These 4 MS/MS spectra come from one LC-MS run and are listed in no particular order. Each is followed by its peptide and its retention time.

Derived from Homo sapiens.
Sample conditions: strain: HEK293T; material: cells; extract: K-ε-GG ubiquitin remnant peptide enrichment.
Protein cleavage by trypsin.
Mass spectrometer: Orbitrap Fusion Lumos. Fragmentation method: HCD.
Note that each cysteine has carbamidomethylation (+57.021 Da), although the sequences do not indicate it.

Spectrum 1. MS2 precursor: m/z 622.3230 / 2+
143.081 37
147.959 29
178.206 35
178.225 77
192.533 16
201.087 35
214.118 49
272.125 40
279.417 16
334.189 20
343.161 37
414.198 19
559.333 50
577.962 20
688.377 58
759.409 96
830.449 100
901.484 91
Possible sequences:
#1 AAAEAAAEAK(+114.04)AR, 99%
Annotation:
- y7, 830.449
- y6, 759.409
- y8, 901.484
- y5, 688.377
- y4, 559.333
- b3, 214.118
- AAE internal, 272.125
- b2, 143.081
- b4, 343.161
- AE internal, 201.087
- b5, 414.198
Recorded at 36.1 min

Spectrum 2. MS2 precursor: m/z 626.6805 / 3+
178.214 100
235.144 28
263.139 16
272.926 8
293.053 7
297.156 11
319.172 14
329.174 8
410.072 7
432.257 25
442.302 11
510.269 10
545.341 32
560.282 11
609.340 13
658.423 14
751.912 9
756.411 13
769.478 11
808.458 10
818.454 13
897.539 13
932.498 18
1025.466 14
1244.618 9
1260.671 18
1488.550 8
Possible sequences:
#1 VYLK(+114.04)SQLNCLLLSGR, 99%
Annotation:
- y5, 545.341
- a2, 235.144
- y4, 432.257
- y8, 932.498
- y11, 1260.671
- b2, 263.139
- y3, 319.172
- y6, 658.423
- y7, 818.454
- y13(2+), 808.458
- y12(2+), 751.912
Recorded at 76.4 min

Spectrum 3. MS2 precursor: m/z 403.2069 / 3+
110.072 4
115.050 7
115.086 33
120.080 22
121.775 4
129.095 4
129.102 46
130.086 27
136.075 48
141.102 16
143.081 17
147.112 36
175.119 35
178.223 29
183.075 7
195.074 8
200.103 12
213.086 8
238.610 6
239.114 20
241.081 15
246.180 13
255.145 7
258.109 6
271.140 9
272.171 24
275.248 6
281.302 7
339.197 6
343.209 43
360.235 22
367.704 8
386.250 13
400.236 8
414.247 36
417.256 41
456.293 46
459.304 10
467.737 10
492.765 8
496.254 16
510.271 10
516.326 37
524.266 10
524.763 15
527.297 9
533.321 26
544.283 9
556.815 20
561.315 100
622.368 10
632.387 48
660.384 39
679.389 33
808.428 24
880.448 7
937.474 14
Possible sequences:
#1 AAQEEYVK(+114.04)R, 99%
Annotation:
- Imm-Y, 136.075
- y2, 417.256
- y3, 516.326
- y1, 175.119
- y4, 679.389
- a2, 115.086
- y5, 808.428
- b2, 143.081
- y6, 937.474
- y7-H2O(2+), 524.266
- b3, 271.140
Recorded at 33.2 min

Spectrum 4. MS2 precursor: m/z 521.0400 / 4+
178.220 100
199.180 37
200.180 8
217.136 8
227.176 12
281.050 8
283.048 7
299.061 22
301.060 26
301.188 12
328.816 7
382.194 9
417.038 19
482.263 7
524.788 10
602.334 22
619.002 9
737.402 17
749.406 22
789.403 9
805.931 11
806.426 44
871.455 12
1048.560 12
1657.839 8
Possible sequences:
#1 LLLMHPNLTK(+114.04)GFGMIGPK, 99%
Annotation:
- y8, 806.426
- a2, 199.180
- y6, 602.334
- y7, 749.406
- y13(2+), 737.402
- b2, 227.176
- y3, 301.188
- y9, 1048.560
- y15(2+), 871.455
- y14(2+), 805.931
- y9(2+), 524.788
- y8-NH3, 789.403
- y16(3+), 619.002
- LMH internal, 382.194
Recorded at 78.0 min